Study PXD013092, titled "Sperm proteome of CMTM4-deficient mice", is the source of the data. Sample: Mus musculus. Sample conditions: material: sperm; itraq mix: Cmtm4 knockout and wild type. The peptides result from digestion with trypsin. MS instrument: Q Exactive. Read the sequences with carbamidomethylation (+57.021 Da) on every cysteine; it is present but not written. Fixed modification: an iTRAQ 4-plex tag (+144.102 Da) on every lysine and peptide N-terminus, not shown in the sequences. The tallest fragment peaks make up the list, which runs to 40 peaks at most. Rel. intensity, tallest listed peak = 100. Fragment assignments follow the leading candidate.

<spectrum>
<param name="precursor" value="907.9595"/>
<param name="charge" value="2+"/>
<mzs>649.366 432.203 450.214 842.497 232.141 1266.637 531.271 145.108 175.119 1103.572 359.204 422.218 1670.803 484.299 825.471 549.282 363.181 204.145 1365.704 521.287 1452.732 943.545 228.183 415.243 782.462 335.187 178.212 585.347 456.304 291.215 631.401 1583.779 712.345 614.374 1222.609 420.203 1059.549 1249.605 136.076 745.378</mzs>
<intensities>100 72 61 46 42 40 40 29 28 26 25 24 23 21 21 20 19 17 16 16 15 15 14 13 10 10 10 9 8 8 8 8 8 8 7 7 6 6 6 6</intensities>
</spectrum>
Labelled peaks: y1 +R at 175.119, y3 +PS at 359.204, y4 +K at 631.401, y6 +PN at 842.497, y7 +T at 943.545, y8 +C at 1103.572, y9 +Y at 1266.637, y10 +V at 1365.704, y11 +S at 1452.732, y12 +M at 1583.779, b1 +S at 232.141, b2 +M at 363.181, b3 +S at 450.214, b4 +V at 549.282, b5 +Y at 712.345, y4-17 at 614.374, y6-17 at 825.471, y9-17 at 1249.605, b3-18 at 432.203, b4-18 at 531.271, a1 at 204.145, a2 at 335.187, a3 at 422.218, a4 at 521.287, internal-PNK at 484.299, internal-TPNK at 585.347, imm(Y) at 136.076, intact tag at 145.108
Sequence: SMSVYCTPNKPSR
Probability correct: 99%
Mods: only the fixed ones | Chemical formula: C71[13C]6H127N21[15N]2O23S2 | Calculated monoisotopic mass: 1813.9059 Da | Precursor error: -0.8 ppm | Explained intensity: 76% | Bond coverage: 10 of 12 | From protein: Sarcoplasmic/endoplasmic reticulum calcium ATPase 2 (Atp2a2, O55143) | Protein's organism: Mus musculus | Measured neutral mass: 1813.904 Da